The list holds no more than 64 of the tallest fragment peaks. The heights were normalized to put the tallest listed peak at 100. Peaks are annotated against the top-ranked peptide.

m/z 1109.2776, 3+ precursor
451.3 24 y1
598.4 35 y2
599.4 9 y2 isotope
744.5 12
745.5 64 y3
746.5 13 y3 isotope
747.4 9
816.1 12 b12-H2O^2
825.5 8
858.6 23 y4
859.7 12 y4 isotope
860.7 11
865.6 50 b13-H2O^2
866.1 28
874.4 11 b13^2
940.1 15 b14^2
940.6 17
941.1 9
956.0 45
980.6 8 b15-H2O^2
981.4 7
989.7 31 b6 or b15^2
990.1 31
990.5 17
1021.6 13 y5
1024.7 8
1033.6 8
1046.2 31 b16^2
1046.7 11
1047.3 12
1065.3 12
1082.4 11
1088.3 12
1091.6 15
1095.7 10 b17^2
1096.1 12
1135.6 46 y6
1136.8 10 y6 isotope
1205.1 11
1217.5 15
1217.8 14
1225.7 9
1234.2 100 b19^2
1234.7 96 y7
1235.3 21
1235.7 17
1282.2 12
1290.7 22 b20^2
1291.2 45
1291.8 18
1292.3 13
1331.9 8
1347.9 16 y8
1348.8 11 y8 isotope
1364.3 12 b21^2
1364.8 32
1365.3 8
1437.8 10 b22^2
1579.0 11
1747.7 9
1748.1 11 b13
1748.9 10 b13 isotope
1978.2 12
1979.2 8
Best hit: [+304.2071]-ITDLIEDLDSQTVMVLVNYIFFK[+304.2071] via the M+1 peak
Conf.: 0.40
Lower-ranked matches: [+304.2071]-ITDLIEDLDSQ[+0.9840]TVMVLVNYIFFK[+304.2071], 0.20; [+304.2071]-ITDLIEDLDSQTVMVLVN[+0.9840]YIFFK[+304.2071], 0.20; something else, 0.20
Observed mass: 3324.811 Da (M+1 peak)

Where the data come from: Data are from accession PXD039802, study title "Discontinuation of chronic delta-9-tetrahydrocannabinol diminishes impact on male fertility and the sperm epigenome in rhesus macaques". The sample is from Macaca mulatta. Sample details: run type: fraction series; material: seminal fluid; mixed conditions: pre-THC, moderate THC, heavy THC and post-discontinuation samples plus pooled reference. Digestion: trypsin. Acquisition was done on Orbitrap Fusion. Expect fragment mass errors of up to 0.5 m/z.